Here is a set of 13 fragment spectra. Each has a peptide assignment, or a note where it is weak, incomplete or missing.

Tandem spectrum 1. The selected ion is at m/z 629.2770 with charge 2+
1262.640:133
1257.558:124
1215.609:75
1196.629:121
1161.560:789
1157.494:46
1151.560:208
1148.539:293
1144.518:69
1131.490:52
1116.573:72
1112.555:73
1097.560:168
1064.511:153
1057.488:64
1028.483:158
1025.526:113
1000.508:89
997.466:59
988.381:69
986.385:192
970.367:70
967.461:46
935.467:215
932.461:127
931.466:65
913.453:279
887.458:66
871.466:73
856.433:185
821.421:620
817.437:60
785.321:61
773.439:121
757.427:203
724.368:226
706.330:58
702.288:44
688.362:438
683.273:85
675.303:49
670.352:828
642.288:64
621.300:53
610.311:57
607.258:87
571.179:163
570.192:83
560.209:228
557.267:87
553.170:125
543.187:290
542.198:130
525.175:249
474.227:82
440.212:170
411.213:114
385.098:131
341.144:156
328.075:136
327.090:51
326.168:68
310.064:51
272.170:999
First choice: no peptide assigned

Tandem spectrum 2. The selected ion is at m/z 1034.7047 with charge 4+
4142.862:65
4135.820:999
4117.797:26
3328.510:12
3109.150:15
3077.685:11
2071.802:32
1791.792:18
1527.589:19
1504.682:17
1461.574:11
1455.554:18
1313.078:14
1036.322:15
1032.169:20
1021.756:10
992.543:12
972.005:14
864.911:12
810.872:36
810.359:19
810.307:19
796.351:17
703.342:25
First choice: SGNC(cam)YLDIRPRGDN(deam)GDTAC(cam)SNEIGVGVSKASC(cam)C(cam)C(cam)SLGK 55%
Fragment assignments: 810.307 = b7, 1504.682 = b13, 810.359 = b14^2, 1791.792 = b16, 4135.820 = precursor

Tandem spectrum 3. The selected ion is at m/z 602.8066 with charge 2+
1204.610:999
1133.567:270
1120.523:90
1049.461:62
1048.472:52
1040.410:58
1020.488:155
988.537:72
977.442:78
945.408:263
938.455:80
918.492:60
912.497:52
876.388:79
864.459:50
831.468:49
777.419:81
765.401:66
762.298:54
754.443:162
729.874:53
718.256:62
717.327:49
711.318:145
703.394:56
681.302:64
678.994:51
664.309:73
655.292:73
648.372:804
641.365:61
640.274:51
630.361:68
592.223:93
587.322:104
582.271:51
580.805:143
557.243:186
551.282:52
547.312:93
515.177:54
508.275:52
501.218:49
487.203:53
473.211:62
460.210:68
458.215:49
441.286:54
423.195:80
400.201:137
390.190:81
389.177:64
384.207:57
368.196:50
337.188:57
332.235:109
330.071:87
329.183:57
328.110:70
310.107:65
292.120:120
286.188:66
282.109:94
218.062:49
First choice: ALT(-h2o)C(cam)EPGYALK 85%
Error: +2.4 ppm
Protein: Fibulin-2 (FBLN2, P98095)
Fragment assignments: 648.372 = y6, 777.419 = y7, 1020.488 = y9, 1133.567 = y10, 557.243 = b5, 711.318 = b7, 945.408 = b9, 1204.610 = precursor

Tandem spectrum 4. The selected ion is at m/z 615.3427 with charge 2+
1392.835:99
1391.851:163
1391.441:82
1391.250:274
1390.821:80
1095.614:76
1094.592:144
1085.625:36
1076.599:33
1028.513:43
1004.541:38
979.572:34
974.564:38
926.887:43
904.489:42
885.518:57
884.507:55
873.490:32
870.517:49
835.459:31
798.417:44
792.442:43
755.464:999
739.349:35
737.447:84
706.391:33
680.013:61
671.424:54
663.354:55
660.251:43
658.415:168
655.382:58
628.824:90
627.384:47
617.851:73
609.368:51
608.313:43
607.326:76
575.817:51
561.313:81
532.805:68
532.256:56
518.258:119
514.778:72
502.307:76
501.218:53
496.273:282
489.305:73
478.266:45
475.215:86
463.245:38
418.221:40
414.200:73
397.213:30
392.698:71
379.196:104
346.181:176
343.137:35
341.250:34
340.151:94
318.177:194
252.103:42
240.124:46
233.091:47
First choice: YS(-h2o)LEPVAVELK 35%
Fragment assignments: 658.415 = y6, 755.464 = y7, 884.507 = y8, 233.091 = b2, 346.181 = b3, 475.215 = b4, 737.447 = y7-H2O, 979.572 = y9-H2O, 318.177 = a3, 496.273 = internal-PVAVE, 885.518 = y8 13C

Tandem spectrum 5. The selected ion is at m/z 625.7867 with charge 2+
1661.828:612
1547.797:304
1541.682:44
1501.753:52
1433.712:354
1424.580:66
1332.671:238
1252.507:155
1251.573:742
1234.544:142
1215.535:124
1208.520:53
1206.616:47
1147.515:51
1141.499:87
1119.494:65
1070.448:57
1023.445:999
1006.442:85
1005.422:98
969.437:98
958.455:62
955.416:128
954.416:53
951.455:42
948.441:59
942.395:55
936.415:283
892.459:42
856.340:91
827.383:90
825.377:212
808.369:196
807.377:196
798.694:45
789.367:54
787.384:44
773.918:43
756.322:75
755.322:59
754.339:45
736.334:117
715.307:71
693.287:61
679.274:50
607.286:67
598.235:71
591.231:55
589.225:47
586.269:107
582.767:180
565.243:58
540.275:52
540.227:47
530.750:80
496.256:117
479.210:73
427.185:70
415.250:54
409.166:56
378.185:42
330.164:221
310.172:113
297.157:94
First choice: none found

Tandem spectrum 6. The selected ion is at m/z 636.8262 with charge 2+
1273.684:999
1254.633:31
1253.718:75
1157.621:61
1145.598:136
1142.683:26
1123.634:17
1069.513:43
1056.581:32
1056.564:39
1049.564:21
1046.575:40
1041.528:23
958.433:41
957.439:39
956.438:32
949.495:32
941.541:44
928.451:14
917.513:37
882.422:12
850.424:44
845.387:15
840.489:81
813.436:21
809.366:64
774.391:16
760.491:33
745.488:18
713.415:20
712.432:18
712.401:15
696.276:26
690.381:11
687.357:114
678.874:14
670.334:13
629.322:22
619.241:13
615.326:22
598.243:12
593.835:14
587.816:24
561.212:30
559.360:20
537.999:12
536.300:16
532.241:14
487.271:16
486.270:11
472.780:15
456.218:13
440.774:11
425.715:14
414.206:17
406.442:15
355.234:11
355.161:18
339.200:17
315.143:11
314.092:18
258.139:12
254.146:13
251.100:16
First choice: unidentified

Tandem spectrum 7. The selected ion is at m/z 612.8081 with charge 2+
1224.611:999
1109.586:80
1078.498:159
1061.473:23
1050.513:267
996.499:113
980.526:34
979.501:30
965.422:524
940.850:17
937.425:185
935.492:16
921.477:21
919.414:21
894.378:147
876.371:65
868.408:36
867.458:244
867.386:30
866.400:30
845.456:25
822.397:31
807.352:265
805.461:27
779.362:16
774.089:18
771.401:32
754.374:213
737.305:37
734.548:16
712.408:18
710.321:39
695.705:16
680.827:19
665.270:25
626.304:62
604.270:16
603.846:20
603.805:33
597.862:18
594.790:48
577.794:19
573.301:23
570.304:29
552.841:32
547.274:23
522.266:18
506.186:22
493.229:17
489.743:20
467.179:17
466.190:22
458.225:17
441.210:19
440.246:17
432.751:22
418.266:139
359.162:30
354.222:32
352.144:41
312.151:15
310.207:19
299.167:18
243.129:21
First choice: DLELQADSAIK with a sodium ion in place of a proton (+21.982 Da) (unlocalised) 90%
Protein: Myosin-11 (MYH11, P35749)
Fragment assignments: 418.266 = y4, 754.374 = y7, 867.458 = y8, 996.499 = y9, 1109.586 = y10, 807.352 = b7, 894.378 = b8, 965.422 = b9, 1078.498 = b10, 489.743 = y9-H2O^2, 876.371 = b8-H2O, 1061.473 = b10-NH3, 937.425 = a9, 1050.513 = a10, 603.805 = precursor-H2O^2, 1224.611 = precursor

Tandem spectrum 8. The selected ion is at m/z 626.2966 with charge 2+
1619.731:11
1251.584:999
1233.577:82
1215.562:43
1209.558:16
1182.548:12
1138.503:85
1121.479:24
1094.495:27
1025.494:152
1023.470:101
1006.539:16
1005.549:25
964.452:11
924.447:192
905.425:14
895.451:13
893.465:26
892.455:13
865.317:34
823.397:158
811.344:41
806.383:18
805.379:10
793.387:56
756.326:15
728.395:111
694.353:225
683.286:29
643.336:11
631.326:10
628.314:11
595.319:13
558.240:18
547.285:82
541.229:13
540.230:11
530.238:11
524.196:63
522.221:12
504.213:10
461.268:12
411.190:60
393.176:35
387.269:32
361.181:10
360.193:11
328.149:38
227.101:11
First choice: (+26)-EATTEFSVDAR 85%
Error: +0.6 ppm
Protein: Filamin-A (FLNA, P21333)
Fragment assignments: 361.181 = y3, 547.285 = y5, 694.353 = y6, 823.397 = y7, 924.447 = y8, 1025.494 = y9, 227.101 = b2, 328.149 = b3, 558.240 = b5, 805.379 = y7-H2O, 806.383 = y7-NH3, 411.190 = b4-H2O, 540.230 = b5-H2O, 1251.584 = precursor

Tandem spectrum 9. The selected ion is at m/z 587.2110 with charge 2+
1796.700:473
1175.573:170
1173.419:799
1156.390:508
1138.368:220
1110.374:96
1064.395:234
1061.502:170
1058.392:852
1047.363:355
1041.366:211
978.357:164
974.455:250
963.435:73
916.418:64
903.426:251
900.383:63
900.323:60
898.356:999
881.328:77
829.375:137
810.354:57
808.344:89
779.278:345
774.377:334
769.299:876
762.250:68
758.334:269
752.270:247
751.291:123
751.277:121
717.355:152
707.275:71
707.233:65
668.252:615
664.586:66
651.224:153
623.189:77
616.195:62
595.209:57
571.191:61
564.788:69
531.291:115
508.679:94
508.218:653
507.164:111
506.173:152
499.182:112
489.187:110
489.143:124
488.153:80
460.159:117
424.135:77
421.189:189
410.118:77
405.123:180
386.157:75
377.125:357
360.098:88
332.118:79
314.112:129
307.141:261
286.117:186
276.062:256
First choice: unknown

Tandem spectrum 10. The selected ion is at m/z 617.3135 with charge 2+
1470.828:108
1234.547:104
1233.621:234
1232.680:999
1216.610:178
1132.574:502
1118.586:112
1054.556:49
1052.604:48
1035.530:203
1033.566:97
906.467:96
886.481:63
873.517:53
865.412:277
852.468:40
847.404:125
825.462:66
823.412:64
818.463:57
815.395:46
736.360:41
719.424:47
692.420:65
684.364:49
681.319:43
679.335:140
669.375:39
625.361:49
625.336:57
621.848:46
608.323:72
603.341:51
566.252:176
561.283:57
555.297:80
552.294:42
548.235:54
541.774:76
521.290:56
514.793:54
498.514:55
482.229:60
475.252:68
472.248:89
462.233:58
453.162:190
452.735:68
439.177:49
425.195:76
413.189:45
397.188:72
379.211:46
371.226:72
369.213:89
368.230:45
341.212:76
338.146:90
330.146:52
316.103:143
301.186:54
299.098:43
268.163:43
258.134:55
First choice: TPGIWLLHC(cam)H 99%
Error: -0.0 ppm
Protein: Ceruloplasmin (CP, P00450)
Specificity: one end was not made by the enzyme
Fragment assignments: 316.103 = y2, 453.162 = y3, 566.252 = y4, 679.335 = y5, 865.412 = y6, 1035.530 = y8, 1132.574 = y9, 369.213 = b4, 555.297 = b5, 1233.621 = precursor

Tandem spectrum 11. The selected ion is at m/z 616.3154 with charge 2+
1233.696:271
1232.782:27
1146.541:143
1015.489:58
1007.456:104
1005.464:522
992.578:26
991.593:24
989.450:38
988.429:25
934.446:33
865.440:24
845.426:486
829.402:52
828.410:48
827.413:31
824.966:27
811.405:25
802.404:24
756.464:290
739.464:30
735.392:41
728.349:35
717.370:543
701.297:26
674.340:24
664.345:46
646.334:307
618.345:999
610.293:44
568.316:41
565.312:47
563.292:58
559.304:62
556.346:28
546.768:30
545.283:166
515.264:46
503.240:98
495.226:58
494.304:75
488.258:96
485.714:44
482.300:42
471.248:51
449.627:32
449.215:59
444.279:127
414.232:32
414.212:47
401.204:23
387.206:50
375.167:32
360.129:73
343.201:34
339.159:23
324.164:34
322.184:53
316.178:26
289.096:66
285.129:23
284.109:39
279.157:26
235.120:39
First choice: none found

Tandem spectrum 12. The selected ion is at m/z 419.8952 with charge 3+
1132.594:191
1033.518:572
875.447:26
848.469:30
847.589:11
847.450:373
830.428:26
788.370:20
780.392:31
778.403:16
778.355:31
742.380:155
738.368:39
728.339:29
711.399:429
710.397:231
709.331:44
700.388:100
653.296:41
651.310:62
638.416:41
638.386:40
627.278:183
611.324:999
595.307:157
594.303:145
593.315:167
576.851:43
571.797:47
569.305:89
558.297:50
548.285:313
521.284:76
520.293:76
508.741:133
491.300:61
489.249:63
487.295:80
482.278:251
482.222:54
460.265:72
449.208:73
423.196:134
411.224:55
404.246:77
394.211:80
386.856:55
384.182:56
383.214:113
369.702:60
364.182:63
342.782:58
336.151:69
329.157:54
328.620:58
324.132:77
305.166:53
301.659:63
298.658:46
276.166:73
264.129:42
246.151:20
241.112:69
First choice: (+26)-VVGEHVEVHAR 85%
Error: +1.0 ppm
Protein: Heat shock protein beta-6 (HSPB6, O14558)
Fragment assignments: 383.214 = y3, 482.278 = y4, 611.324 = y5, 710.397 = y6, 847.450 = y7, 1033.518 = y9, 1132.594 = y10, 411.224 = b4, 548.285 = b5, 875.447 = b8, 593.315 = y5-H2O, 594.303 = y5-NH3, 830.428 = y7-NH3, 508.741 = y9-NH3^2, 324.132 = internal-GEH, 423.196 = internal-VGEH

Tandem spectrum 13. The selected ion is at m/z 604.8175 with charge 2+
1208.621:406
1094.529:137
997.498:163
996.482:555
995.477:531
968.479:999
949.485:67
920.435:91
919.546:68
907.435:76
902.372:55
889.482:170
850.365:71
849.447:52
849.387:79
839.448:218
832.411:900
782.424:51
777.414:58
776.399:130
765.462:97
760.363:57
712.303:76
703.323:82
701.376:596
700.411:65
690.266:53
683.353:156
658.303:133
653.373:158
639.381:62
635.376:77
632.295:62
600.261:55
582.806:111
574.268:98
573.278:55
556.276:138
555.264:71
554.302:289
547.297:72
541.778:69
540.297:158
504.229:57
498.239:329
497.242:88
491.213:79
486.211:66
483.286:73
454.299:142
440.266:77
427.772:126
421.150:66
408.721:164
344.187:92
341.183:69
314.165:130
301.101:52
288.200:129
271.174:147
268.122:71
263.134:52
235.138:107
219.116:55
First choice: LVYMFNVGHK via the M+1 peak 99%
Protein: Laminin subunit alpha-4 (LAMA4, Q16363)
Fragment assignments: 440.266 = y4, 554.302 = y5, 701.376 = y6, 832.411 = y7, 995.477 = y8, 498.239 = y8^2, 1094.529 = y9, 849.447 = b7-H2O, 907.435 = b8-NH3, 996.482 = y8 13C

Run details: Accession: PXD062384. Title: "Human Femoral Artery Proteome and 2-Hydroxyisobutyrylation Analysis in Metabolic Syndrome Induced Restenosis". The sample was taken from Homo sapiens. The protease here was trypsin. Data acquired on timsTOF Pro. The peak lists were processed by MaxQuant, which moves fragments of known charge to their 1+ m/z.